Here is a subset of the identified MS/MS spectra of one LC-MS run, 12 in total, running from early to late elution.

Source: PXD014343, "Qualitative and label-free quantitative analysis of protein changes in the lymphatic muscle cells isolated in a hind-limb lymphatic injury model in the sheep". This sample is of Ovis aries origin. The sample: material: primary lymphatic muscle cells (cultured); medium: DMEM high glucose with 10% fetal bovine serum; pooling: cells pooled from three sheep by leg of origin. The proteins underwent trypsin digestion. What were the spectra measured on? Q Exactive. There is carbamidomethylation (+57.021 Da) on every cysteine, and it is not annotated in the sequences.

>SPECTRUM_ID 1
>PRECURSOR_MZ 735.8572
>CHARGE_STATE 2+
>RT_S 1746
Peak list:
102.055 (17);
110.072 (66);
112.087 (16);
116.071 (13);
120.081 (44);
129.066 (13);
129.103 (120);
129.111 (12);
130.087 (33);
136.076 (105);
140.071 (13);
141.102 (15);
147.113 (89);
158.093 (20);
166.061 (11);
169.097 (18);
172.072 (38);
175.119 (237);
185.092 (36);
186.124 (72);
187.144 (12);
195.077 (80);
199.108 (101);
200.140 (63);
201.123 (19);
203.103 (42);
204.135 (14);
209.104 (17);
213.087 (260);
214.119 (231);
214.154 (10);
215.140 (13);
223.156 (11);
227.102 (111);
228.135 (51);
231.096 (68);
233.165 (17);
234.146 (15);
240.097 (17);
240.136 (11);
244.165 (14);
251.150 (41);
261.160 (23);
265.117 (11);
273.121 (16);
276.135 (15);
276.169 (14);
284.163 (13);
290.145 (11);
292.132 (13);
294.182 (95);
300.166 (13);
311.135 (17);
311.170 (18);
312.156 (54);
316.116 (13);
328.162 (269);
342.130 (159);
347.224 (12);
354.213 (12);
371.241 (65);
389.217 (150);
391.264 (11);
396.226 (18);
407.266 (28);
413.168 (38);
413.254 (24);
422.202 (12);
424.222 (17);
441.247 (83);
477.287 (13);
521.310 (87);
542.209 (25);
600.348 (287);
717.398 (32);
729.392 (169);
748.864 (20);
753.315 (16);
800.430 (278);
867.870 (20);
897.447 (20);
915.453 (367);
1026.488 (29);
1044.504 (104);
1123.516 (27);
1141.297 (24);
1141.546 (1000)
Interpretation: ETVPEDAEGTAPVR - 99%
Fragment matches:
102.055,a1
112.087,immonium R-NH3
141.102,internal-AP-CO
158.093,y1-NH3
169.097,internal-AP
175.119,y1
199.108,internal-PE-CO
201.123,internal-TV
203.103,a2
213.087,b2-H2O
227.102,internal-PE
231.096,b2
312.156,b3-H2O
316.116,internal-EDA
342.130,internal-PED
354.213,y3-NH3
371.241,y3
413.168,internal-PEDA
542.209,internal-PEDAE
600.348,y6
729.392,y7
800.430,y8
897.447,y9-H2O
915.453,y9
1026.488,y10-H2O
1044.504,y10
1141.546,y11

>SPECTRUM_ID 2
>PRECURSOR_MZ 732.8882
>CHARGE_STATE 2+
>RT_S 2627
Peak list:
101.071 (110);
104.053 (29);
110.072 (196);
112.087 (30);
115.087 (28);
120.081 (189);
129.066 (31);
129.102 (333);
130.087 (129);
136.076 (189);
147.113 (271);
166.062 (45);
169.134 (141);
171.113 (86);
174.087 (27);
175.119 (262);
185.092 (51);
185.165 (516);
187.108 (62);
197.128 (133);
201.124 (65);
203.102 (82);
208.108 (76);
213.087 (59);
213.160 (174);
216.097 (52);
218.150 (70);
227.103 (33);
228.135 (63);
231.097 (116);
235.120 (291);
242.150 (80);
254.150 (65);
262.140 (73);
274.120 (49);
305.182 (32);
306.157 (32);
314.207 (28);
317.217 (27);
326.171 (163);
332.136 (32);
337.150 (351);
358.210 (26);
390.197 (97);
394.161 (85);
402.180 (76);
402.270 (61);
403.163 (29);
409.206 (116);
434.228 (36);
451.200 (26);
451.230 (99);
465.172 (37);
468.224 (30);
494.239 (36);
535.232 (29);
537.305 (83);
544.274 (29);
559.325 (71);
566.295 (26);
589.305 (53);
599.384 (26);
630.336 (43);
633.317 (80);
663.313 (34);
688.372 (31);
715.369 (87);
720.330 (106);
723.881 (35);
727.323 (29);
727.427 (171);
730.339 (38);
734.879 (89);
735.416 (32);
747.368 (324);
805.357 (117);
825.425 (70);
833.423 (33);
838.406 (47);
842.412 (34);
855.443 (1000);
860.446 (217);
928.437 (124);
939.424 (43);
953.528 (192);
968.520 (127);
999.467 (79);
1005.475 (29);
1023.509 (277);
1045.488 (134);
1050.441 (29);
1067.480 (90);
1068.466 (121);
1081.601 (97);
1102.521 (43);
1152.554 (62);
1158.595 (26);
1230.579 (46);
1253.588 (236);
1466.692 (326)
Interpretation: QPQASPEPLDLAAK - 90%
Fragment matches:
101.071,a1
129.102,y1-H2O
130.087,y1-NH3
147.113,y1
201.124,y2-NH3
208.108,b2-H2O
218.150,y2
337.150,b3-NH3
402.270,y4
494.239,b5-H2O
720.330,b7-H2O
723.881,parent-H2O 2+
727.427,y7
953.528,y9
1045.488,b10-H2O

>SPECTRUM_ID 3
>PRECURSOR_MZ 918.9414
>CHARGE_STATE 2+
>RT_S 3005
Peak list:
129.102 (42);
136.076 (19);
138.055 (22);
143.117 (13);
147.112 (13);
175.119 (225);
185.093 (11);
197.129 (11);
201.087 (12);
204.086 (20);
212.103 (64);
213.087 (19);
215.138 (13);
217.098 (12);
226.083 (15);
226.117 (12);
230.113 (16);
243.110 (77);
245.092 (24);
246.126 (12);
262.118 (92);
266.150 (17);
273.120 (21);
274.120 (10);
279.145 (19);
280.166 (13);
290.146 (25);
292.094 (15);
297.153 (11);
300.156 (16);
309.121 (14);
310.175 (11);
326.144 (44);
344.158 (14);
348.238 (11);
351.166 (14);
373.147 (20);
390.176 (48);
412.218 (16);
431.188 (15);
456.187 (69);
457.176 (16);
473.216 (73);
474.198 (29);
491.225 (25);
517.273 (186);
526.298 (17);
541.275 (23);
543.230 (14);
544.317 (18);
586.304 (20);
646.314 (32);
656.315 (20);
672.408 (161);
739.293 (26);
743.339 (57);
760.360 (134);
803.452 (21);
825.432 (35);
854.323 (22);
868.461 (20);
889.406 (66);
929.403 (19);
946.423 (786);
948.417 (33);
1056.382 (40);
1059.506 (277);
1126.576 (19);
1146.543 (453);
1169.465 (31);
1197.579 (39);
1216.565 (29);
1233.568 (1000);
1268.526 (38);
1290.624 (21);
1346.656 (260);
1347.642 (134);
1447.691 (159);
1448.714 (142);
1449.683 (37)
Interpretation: FNQTLSSIGENEGGIDR - 99%
Fragment matches:
175.119,y1
197.129,internal-TL-H2O
212.103,internal-QT-H2O
215.138,internal-TL
230.113,internal-QT
243.110,internal-NQ
245.092,b2-NH3
262.118,b2
273.120,y2-NH3
290.146,y2
300.156,internal-IGE
326.144,internal-NQT-H2O
344.158,internal-NQT
373.147,b3-NH3
390.176,b3
473.216,b4-H2O
474.198,b4-NH3
491.225,b4
517.273,y5
586.304,b5-H2O
646.314,y6
743.339,y7-NH3
760.360,y7
889.406,y8
929.403,y9-NH3
946.423,y9
1059.506,y10
1146.543,y11
1233.568,y12
1346.656,y13
1447.691,y14

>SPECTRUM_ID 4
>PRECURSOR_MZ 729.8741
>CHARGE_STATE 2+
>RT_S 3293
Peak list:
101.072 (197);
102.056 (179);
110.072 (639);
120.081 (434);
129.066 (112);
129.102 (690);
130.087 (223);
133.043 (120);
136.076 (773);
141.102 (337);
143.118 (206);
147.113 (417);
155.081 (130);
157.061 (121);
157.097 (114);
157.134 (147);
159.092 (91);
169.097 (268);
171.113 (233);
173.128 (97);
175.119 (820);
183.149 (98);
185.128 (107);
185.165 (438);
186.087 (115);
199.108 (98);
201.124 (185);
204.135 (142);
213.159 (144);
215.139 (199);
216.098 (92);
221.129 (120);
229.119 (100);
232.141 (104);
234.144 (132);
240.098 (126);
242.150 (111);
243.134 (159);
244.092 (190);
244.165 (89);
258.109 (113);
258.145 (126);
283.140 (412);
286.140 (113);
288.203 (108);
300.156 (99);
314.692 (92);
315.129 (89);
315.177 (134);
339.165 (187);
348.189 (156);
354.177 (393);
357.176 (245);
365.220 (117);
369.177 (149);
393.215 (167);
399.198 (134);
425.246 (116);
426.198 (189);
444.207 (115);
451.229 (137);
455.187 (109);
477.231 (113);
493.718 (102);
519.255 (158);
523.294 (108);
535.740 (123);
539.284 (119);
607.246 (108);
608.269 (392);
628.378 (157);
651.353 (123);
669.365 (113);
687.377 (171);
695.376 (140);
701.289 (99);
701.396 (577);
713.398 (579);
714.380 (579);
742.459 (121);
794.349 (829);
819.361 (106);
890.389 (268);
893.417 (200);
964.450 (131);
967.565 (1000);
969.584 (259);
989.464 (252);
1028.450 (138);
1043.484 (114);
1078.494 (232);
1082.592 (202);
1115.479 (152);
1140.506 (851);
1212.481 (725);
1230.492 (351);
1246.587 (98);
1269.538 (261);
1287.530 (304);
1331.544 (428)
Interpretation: VLPANAVWMENSK - 99%
Fragment matches:
102.056,immonium E
129.102,y1-H2O
130.087,y1-NH3
147.113,y1
159.092,immonium W
185.165,a2
213.159,b2
234.144,y2
348.189,y3
477.231,y4
608.269,y5
794.349,y6
893.417,y7
964.450,y8
1078.494,y9
1246.587,y11

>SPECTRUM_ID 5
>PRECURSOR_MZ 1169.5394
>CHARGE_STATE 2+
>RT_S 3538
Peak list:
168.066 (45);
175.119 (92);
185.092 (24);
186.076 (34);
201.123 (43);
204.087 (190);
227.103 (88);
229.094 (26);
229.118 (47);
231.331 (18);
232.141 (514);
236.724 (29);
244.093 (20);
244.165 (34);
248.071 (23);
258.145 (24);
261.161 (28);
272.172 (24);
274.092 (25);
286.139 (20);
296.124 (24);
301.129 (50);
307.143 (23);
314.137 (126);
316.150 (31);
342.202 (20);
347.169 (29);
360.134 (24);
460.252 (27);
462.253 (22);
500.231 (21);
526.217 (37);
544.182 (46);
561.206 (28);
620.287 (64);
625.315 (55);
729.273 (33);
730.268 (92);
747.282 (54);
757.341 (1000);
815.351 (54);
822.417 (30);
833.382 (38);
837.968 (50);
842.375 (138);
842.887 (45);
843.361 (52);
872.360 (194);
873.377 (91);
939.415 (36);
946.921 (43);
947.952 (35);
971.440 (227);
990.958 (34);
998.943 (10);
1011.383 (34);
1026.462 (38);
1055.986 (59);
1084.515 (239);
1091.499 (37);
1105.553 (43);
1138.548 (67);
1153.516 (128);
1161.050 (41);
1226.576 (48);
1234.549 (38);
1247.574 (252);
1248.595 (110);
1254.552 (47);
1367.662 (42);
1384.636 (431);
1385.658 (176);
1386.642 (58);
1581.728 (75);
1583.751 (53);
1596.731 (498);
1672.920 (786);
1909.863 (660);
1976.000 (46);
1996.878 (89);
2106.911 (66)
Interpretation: IDISPESPDHYLVDHCIDGR - 99%
Fragment matches:
175.119,y1
185.092,internal-SP
201.123,a2
227.103,internal-PE
229.118,b2
232.141,y2
286.139,internal-IDG
296.124,internal-SPE-H2O
301.129,internal-HY
314.137,internal-SPE
316.150,internal-DIS
342.202,b3
347.169,y3
460.252,y4
526.217,internal-PESPD
620.287,y5
757.341,y6
833.382,y14-H2O 2+
842.375,y14 2+
872.360,y7
946.921,y16-NH3 2+
971.440,y8
998.943,y17 2+
1084.515,y9
1091.499,b10
1161.050,parent-NH3 2+
1247.574,y10
1254.552,b11
1367.662,b12
1384.636,y11
1581.728,b14
1596.731,y13
1909.863,y16
1996.878,y17
2106.911,b18

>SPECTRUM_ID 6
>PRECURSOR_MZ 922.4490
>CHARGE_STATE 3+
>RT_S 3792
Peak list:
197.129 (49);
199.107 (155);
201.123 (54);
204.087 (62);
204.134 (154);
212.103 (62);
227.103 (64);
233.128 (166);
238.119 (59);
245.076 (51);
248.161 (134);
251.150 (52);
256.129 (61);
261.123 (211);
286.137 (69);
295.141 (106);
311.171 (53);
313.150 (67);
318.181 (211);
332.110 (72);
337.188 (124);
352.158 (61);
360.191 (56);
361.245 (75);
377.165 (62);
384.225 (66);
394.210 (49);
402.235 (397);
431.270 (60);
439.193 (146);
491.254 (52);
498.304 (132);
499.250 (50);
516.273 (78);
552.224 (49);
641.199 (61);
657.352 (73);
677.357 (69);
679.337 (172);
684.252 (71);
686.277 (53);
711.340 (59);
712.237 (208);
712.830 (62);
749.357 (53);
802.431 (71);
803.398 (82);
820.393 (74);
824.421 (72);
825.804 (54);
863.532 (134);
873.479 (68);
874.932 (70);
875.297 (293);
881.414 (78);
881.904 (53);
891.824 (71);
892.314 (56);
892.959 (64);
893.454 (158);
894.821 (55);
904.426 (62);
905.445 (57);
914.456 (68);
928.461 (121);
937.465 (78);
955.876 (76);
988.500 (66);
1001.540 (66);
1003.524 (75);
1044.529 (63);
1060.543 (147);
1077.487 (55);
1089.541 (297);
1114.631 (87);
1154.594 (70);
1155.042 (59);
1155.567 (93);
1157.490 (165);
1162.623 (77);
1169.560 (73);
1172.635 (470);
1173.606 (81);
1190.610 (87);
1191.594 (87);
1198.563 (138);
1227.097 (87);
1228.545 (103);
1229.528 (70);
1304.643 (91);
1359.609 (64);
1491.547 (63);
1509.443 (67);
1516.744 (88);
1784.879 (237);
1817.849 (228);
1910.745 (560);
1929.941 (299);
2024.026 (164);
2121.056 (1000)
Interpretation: GGPTGSMGPPAAPSSFRPEDELEHLTK - 90%
Fragment matches:
212.103,b3
238.119,internal-GPT-H2O
248.161,y2
256.129,internal-GPT
295.141,b4-H2O
313.150,b4
337.188,internal-PPAA
352.158,b5-H2O
361.245,y3
439.193,b6-H2O
498.304,y4
928.461,y16 2+
1089.541,y20 2+
1227.097,y23 2+
1784.879,y15
2024.026,y18
2121.056,y19

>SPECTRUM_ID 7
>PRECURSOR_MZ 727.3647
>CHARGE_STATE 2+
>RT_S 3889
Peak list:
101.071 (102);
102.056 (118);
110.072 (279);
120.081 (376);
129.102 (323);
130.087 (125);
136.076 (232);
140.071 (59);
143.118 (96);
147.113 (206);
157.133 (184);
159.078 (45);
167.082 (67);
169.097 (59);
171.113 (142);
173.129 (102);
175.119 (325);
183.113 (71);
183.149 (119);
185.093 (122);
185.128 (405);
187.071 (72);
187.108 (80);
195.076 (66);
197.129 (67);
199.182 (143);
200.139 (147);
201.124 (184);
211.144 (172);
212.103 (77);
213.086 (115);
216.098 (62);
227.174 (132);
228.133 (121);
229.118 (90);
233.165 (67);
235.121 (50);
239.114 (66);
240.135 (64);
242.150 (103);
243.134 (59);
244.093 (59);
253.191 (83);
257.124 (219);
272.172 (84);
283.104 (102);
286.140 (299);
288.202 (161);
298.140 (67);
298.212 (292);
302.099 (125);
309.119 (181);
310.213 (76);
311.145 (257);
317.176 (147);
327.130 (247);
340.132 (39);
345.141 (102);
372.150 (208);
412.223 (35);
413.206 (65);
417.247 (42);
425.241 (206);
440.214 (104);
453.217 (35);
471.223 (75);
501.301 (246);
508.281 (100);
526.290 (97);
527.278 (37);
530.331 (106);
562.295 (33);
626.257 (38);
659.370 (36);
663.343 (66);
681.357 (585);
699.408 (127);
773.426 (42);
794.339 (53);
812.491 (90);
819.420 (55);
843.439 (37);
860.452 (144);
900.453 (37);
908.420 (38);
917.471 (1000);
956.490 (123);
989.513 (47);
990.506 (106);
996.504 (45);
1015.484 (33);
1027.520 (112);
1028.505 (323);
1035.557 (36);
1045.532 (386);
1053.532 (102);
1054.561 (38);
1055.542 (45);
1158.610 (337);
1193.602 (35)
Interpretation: GDGPLPEELEELR - 99%
Fragment matches:
102.056,immonium E
175.119,y1
288.202,y2
309.119,b4-H2O
327.130,b4
417.247,y3
440.214,b5
659.370,y5
908.420,b9
917.471,y7
996.504,y8-H2O

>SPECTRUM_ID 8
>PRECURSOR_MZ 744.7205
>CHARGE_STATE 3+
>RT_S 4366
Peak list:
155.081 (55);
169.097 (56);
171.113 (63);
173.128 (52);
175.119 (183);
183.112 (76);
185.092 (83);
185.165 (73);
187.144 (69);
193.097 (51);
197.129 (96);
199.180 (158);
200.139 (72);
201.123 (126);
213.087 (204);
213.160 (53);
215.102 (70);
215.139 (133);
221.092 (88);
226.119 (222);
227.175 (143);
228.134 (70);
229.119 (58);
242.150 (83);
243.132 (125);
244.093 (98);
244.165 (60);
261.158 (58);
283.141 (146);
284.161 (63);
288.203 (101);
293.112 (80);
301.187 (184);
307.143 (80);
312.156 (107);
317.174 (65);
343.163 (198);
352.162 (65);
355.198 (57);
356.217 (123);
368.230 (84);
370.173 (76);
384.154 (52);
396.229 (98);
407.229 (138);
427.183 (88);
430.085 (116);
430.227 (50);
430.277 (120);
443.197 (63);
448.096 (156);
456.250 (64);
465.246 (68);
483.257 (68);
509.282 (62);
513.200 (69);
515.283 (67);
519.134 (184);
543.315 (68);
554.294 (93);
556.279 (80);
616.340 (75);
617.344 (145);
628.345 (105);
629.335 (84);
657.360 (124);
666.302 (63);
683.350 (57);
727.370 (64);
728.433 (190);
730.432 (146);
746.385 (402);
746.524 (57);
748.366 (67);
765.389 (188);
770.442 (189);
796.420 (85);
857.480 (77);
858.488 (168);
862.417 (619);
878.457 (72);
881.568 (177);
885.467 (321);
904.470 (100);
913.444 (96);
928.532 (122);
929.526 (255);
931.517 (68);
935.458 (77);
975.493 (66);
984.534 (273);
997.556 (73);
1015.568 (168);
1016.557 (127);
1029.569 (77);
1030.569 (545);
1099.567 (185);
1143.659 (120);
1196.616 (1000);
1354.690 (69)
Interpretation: GPQISGPQISAPDVDLNLEGPK - 99%
Fragment matches:
155.081,b2
244.165,y2
283.141,b3
284.161,y3-NH3
301.187,y3
312.156,internal-PDV
343.163,internal-DLN
355.198,internal-ISGP
368.230,a4
370.173,internal-SGPQ
396.229,b4
427.183,internal-PDVD
430.227,y4
465.246,b5-H2O
483.257,b5
543.315,y5
657.360,y6
748.366,b8-NH3
765.389,b8
770.442,y7
885.467,y8
984.534,y9
1099.567,y10
1196.616,y11
1354.690,y13

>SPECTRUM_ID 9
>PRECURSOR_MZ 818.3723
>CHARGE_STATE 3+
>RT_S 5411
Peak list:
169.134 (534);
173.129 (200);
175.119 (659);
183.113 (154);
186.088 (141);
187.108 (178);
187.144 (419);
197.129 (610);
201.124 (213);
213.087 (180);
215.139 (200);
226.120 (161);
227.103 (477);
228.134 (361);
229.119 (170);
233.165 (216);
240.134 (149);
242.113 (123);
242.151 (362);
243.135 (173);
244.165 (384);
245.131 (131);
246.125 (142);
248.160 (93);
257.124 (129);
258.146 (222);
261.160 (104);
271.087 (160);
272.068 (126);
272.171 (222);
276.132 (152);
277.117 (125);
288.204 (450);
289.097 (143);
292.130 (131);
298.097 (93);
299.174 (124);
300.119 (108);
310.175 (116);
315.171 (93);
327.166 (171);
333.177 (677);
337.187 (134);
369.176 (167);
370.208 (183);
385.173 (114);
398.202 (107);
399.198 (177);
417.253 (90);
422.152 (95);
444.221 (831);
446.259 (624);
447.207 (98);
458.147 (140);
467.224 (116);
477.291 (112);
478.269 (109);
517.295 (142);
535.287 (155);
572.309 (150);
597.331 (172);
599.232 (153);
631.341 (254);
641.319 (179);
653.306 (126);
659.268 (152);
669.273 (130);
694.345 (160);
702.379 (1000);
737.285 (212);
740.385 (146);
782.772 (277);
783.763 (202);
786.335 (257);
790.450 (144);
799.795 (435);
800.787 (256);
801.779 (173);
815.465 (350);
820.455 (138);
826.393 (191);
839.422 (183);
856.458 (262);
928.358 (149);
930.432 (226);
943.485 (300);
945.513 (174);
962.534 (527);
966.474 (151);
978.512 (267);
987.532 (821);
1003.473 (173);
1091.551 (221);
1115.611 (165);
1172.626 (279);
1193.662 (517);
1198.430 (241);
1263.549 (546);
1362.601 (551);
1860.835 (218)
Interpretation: QCWSLEHCNFEFIANALGEK - 90%
Fragment matches:
242.151,internal-ALG
257.124,internal-ANA
258.146,y2-H2O
271.087,b2-H2O
272.068,b2-NH3
289.097,b2
299.174,internal-IAN
315.171,y3-H2O
333.177,y3
370.208,internal-IANA
422.152,internal-CNF
446.259,y4
458.147,b3-NH3
467.224,internal-SLEH
517.295,y5
599.232,b9-H2O 2+
631.341,y6
702.379,y7
737.285,b11-H2O 2+
786.335,b6-H2O
815.465,y8
945.513,y9-NH3
962.534,y9
1198.430,b9-NH3

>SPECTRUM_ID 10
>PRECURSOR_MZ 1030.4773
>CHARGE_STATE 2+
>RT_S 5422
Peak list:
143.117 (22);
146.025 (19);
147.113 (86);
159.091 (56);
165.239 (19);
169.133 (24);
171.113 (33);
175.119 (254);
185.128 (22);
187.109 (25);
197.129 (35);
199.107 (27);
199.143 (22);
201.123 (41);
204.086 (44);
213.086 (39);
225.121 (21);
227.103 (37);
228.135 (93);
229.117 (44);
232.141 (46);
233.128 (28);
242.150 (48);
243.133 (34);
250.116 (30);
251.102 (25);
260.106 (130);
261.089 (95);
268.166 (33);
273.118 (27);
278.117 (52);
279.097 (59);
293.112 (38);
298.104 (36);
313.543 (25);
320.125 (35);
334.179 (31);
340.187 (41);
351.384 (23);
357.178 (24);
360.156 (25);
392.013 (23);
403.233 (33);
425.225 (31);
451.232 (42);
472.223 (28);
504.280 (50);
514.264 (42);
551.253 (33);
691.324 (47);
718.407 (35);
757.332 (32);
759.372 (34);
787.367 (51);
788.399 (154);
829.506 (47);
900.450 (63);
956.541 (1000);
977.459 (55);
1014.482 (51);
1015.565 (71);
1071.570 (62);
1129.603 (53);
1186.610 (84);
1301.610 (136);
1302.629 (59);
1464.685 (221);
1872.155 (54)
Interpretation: YDFGIYDDDPEIITLDR - 99%
Fragment matches:
143.117,internal-GI-CO
171.113,internal-GI
175.119,y1
199.107,internal-PE-CO
201.123,internal-LD-CO
213.086,internal-DP
227.103,internal-PE
229.117,internal-LD
243.133,internal-EI
251.102,a2
261.089,b2-H2O
273.118,y2-NH3
279.097,b2
320.125,internal-DFG
340.187,internal-PEI
403.233,y3
504.280,y4
956.541,y8
1071.570,y9
1186.610,y10
1301.610,y11
1464.685,y12

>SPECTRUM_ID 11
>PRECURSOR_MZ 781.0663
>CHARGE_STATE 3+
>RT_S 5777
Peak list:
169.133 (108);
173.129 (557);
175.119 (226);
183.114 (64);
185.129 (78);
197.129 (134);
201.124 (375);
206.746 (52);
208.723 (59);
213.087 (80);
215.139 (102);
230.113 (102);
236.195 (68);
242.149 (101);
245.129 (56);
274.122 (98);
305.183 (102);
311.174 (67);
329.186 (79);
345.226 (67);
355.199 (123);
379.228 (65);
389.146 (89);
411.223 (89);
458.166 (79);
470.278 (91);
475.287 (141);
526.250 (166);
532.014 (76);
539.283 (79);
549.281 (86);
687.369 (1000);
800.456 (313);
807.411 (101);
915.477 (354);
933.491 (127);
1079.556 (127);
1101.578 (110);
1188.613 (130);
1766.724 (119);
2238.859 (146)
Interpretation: SLQPVVDDVSLSWDLPDGLSAK - 90%
Fragment matches:
169.133,internal-PV-CO
173.129,a2
183.114,b2-H2O
197.129,internal-PV
201.124,b2
213.087,internal-PD
242.149,internal-LQ
274.122,internal-SW
305.183,y3
311.174,b3-H2O
329.186,b3
389.146,internal-SWD
411.223,internal-PVVD
475.287,y5
526.250,internal-PVVDD
687.369,y7
800.456,y8
915.477,y9
1101.578,y10
1188.613,y11

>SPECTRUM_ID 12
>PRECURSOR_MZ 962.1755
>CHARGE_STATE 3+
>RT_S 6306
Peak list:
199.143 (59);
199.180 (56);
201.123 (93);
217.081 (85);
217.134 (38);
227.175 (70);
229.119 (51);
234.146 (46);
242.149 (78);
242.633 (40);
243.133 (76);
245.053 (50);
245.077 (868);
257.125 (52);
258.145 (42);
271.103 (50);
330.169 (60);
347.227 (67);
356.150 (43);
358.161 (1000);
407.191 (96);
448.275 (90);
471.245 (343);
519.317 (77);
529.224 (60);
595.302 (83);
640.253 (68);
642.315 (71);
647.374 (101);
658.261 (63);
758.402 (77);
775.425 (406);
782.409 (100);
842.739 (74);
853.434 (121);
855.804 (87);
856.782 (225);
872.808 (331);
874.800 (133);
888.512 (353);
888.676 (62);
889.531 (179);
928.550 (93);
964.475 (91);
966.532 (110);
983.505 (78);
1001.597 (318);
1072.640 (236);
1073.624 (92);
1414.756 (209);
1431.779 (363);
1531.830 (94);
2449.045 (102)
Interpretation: DELILEGNDIELVSNSAALIQQATTVK - 90%
Fragment matches:
199.180,internal-LI-CO
201.123,internal-TV
217.081,a2
227.175,internal-LI
229.119,internal-DI
242.149,internal-IQ
243.133,internal-EL
245.077,b2
257.125,internal-QQ
330.169,a3
347.227,y3
358.161,b3
448.275,y4
471.245,b4
519.317,y5
647.374,y6
758.402,y7-NH3
775.425,y7
888.512,y8
1001.597,y9
1072.640,y10
1414.756,y14-NH3
1431.779,y14